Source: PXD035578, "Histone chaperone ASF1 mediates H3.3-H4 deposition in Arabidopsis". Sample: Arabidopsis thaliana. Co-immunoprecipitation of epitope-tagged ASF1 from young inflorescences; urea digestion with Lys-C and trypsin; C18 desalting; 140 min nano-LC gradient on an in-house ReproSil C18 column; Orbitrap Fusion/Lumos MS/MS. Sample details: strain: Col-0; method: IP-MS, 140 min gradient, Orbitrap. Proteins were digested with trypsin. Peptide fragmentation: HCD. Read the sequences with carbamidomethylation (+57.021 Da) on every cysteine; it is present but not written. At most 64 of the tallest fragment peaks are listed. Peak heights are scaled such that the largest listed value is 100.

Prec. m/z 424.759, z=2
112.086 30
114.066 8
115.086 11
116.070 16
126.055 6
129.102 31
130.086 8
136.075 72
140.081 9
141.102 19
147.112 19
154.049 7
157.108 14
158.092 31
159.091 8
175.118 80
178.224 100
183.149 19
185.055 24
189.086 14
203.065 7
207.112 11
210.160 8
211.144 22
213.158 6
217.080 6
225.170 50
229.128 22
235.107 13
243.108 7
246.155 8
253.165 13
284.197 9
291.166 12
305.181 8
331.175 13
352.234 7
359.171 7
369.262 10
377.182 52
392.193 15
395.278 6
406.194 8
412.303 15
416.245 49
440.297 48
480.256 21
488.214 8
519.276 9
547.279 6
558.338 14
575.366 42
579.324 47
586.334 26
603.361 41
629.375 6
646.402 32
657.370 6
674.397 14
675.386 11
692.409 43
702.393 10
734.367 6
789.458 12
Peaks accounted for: y1 = 175.118; y2 = 246.155; y4 = 480.256; y5 = 579.324; y6 = 692.409; b3 = 369.262; b4 = 440.297; b5 = 603.361; b6 = 674.397; y1-18 = 157.108; y1-17 = 158.092; y2-17 = 229.128; y3-17 = 392.193; y6-17 = 675.386; b2-17 = 253.165; b3-17 = 352.234; b5-17 = 586.334; b6-17 = 657.370; a4 = 412.303; a5 = 575.366; a6 = 646.402; parent-17^2 = 416.245; int. AY-28 = 207.112; int. LV = 213.158; int. AY = 235.107; int. LVA = 284.197; R-17 immonium = 112.086; Y immonium = 136.075
Proposed sequence: RLVAYAR
Posterior probability: 99%
Other candidates: none found
Mods: none
Measured neutral mass: 847.503 Da
Order taken from the database: none